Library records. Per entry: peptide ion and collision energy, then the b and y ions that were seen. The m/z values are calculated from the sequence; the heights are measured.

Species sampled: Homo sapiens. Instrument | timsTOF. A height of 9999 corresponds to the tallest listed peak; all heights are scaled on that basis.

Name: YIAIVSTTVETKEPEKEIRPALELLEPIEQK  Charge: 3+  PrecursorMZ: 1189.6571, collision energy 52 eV
348.192 / 9999 b3
277.155 / 8173 b2
461.276 / 8066 b4
1310.216 / 7094 y22^2
1066.602 / 6772 y18^2
614.351 / 5161 y5
1131.123 / 4838 y19^2

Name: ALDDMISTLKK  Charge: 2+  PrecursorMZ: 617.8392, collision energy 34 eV
689.456 / 9999 y6
935.523 / 8144 y8
1050.550 / 7499 y9
576.372 / 6430 y5
489.340 / 6284 y4
388.292 / 6142 y3
415.182 / 3857 b4
820.496 / 3286 y7
546.223 / 3000 b5
659.307 / 2071 b6

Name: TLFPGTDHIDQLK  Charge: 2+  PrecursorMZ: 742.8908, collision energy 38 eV
215.139 / 9999 b2
753.425 / 6352 y6
1123.574 / 5068 y10
868.452 / 4865 y7
732.356 / 4663 b7
969.500 / 4323 y8
1026.521 / 4323 y9
503.282 / 4189 y4
388.255 / 3784 y3
982.499 / 3784 b9
1270.643 / 3715 y11
362.207 / 3310 b3

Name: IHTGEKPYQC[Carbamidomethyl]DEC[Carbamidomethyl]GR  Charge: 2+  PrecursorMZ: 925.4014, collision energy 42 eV
352.198 / 9999 b3
251.150 / 6694 b2
1184.446 / 5654 y9
796.271 / 5566 y6
666.357 / 5131 b6
409.219 / 4174 b4
538.262 / 4087 b5
926.473 / 3825 b8
521.214 / 2783 y4

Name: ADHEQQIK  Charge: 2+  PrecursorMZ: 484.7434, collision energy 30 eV
782.416 / 9999 y6
645.357 / 8139 y5
453.173 / 6742 b4
388.255 / 6396 y3
581.231 / 5815 b5
260.197 / 5580 y2
709.290 / 5463 b6
822.374 / 2907 b7

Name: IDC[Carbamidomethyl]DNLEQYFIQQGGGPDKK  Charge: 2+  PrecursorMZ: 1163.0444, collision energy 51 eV
1027.553 / 9999 y10
914.469 / 9467 y9
618.219 / 8617 b5
275.208 / 6171 y2
731.303 / 5746 b6
544.309 / 4575 y5
1174.621 / 4043 y11
601.330 / 3830 y6
658.352 / 3510 y7
860.345 / 3403 b7
786.410 / 2340 y8
1151.467 / 2127 b9
1337.685 / 2127 y12

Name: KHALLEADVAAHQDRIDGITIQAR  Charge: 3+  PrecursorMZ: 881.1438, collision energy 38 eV
882.479 / 9999 y16^2
487.299 / 8832 y4
563.366 / 7670 b5
692.409 / 5244 b6
1040.032 / 4853 y19^2
977.541 / 4174 b9
693.378 / 2330 y12^2
884.976 / 2136 b16^2

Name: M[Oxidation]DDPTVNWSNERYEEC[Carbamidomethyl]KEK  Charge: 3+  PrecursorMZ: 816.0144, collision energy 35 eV
635.790 / 9999 y9^2
378.097 / 9228 b3
1034.973 / 8847 y16^2
935.923 / 7690 y14^2
789.308 / 7309 b7
886.389 / 7309 y13^2
1092.487 / 7309 y17^2
1150.465 / 6537 b18^2
263.070 / 6440 b2
986.447 / 6249 y15^2
1150.000 / 5000 y18^2
576.197 / 4038 b5
564.281 / 3942 y4
822.366 / 3845 y6
475.149 / 2403 b4